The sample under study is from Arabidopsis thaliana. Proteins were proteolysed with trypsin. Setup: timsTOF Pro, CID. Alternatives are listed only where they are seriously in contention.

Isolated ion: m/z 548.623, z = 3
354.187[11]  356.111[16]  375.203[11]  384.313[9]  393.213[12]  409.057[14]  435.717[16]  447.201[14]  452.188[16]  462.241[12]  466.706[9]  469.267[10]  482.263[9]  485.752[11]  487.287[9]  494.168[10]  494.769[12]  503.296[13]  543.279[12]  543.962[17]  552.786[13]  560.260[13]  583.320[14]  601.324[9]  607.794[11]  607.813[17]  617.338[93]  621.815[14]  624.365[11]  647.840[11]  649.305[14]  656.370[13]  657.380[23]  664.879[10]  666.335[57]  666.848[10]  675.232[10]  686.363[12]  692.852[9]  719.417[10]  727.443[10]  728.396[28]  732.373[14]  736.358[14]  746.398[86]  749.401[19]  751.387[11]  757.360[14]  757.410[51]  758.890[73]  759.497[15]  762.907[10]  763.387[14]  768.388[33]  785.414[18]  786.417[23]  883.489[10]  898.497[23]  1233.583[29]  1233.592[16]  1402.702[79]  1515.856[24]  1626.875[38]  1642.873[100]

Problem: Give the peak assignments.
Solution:
mz,ion
503.30,y4
617.34,y5
746.40,y6
494.77,y8²⁺
666.34,y11²⁺
1402.70,y12
656.37,b6
785.41,b7
393.21,b7²⁺
898.50,b8
749.40,b13²⁺
485.75,y8-H2O²⁺
543.28,y9-H2O²⁺
607.79,y10-H2O²⁺
692.85,y12-H2O²⁺
768.39,b7-NH3

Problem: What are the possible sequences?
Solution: {"KLAVEDEIENERAK": "99%"}

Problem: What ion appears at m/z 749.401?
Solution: Ion b13²⁺ is the peak at m/z 749.401: the first 13 residues (KLAVEDEIENERA), charge 2+.